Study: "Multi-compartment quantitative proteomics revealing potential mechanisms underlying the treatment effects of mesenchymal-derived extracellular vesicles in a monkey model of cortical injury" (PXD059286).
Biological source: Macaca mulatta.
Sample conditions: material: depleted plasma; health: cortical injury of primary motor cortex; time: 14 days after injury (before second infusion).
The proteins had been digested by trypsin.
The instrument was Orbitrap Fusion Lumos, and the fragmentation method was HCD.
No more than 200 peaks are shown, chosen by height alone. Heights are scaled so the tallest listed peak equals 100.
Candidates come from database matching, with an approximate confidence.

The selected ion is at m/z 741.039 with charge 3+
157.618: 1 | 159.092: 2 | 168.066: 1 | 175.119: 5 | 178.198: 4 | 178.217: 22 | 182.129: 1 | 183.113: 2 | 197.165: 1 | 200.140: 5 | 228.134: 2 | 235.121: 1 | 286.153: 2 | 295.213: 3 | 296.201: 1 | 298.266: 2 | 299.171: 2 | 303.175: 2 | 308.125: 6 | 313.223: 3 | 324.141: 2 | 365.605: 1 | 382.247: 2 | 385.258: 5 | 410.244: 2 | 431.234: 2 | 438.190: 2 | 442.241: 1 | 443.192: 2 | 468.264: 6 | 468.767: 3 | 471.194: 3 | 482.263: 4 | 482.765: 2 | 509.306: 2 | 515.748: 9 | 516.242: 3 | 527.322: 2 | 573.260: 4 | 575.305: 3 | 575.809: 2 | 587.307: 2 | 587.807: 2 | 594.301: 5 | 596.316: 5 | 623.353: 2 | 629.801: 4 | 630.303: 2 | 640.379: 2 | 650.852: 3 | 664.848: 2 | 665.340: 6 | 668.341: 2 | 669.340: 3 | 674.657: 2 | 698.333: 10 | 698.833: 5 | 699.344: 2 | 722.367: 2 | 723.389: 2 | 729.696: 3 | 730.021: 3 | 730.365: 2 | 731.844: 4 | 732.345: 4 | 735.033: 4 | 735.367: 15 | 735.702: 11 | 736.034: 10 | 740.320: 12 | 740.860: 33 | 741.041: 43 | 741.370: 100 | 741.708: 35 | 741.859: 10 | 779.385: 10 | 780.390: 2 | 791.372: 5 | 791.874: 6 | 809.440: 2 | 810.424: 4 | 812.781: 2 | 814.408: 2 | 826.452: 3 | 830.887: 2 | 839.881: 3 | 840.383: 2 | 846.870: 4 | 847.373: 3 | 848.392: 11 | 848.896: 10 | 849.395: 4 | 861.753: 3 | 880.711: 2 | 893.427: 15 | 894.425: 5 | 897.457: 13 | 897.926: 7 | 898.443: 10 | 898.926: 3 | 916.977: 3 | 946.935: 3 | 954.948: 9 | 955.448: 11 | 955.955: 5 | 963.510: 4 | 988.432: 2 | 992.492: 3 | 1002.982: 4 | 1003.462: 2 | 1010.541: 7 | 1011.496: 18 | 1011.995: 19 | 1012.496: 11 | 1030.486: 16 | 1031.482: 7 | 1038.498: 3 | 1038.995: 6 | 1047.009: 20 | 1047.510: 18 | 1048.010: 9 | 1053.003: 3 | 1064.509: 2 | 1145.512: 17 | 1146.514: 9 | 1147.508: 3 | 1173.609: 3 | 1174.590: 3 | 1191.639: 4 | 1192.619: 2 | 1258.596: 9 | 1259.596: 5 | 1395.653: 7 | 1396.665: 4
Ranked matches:
  KALNVNWHIDHNNAYQQR (99%)
PTMs: none
Chemical formula: C97H145N33O28
Share of listed intensity explained: 73%
Bond coverage: 17 of 17
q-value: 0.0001
From protein: Complement C3 (LOC714514, A0A5F7ZKP5)
Organism: Macaca mulatta
Measured neutral mass: 2220.095 Da
Annotation: 175.119 (y1 +R); 303.175 (y2 +Q); 431.234 (y3 +Q); 594.301 (y4 +Y); 665.340 (y5 +A); 779.385 (y6 +N); 893.427 (y7 +N); 1030.486 (y8 +H); 515.748 (y8++); 1145.512 (y9 +D); 573.260 (y9++); 1258.596 (y10 +I); 629.801 (y10++); 1395.653 (y11 +H); 698.333 (y11++); 791.372 (y12++ +W); 848.392 (y13++ +N); 897.926 (y14++ +V); 954.948 (y15++ +N); 1011.496 (y16++ +L); 1047.009 (y17++ +A); 200.140 (b2 +KA); 313.223 (b3 +L); 640.379 (b6 +NVN); 826.452 (b7 +W); 963.510 (b8 +H); 482.263 (b8++); 1191.639 (b10 +ID); 596.316 (b10++); 664.848 (b11++ +H); 814.408 (b14++ +NNA); 286.153 (y2-NH3); 839.881 (y13-NH3++); 1002.982 (y16-NH3++); 1038.498 (y17-NH3++); 182.129 (b2-H2O); 183.113 (b2-NH3); 295.213 (b3-H2O); 296.201 (b3-NH3); 410.244 (b4-NH3); 509.306 (b5-NH3); 623.353 (b6-NH3); 809.440 (b7-NH3); 1173.609 (b10-H2O); 1174.590 (b10-NH3); 587.307 (b10-H2O++); 735.033 (precursor-H2O+++); 735.367 (precursor-NH3+++); 741.041 (precursor+++); 228.134 (int LN); 299.171 (int ALN); 438.190 (int NWH); 159.092 (imm W); 482.765 (b8++ iso1); 587.807 (b10-H2O++ iso1); 630.303 (y10++ iso1); 698.833 (y11++ iso1); 735.702 (precursor-NH3+++ iso1); 736.034 (precursor-NH3+++ iso2); 741.370 (precursor+++ iso1); 741.708 (precursor+++ iso2); 780.390 (y6 iso1); 791.874 (y12++ iso1); 840.383 (y13-NH3++ iso1); 848.896 (y13++ iso1); 849.395 (y13++ iso2); 894.425 (y7 iso1); 955.448 (y15++ iso1); 955.955 (y15++ iso2); 1011.995 (y16++ iso1); 1012.496 (y16++ iso2); 1031.482 (y8 iso1); 1038.995 (y17-NH3++ iso1); 1047.510 (y17++ iso1); 1048.010 (y17++ iso2); 1146.514 (y9 iso1); 1147.508 (y9 iso2); 1259.596 (y10 iso1); 1396.665 (y11 iso1)
Probable second peptide in the scan: SGYYLSSNSHPLR (2+), giving 308.125 (b3); 385.258 (y3); 723.389 (y6); 810.424 (y7); 897.457 (y8); 1010.541 (y9)